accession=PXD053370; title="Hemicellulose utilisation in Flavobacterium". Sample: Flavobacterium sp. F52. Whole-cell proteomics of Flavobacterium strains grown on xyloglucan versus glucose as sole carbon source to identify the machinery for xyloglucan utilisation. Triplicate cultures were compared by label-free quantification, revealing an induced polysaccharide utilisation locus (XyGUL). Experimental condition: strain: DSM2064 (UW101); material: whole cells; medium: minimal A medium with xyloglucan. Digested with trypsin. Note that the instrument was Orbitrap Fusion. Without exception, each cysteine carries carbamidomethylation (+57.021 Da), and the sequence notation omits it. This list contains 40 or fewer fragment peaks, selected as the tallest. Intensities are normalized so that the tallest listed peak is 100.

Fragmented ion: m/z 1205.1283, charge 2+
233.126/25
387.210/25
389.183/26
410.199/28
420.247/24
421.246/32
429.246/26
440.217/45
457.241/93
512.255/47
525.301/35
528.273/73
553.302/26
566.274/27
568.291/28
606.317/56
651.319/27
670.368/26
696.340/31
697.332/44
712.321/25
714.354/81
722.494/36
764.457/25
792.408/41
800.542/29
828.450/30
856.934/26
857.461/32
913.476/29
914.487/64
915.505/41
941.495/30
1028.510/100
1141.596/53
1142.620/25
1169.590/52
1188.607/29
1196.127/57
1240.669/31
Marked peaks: y4 at 420.247, y5 at 606.317, y8 at 913.476, y9 at 1028.510, y10 at 1141.596, y11 at 1240.669, y16^2 at 941.495, b5 at 457.241, b6 at 528.273, b7 at 714.354, b11 at 1169.590, b5-17 at 440.217, b7-18 at 696.340, b7-17 at 697.332, a5 at 429.246, parent-18^2 at 1196.127
Plausible peptides:
- GTNLAAWLDNLVLN[Deamidated]GHLWSVSK (confidence 85%)
- none of these (confidence 15%)
Elemental formula: C110H169N29O32; Calculated monoisotopic mass: 2408.2488 Da; Precursor mass error: -2.8 ppm; Backbone bonds with an ion: 9 of 21; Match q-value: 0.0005; Order not shown by the fragments: G1-A5, L8-L11, G15-L17, S19-K22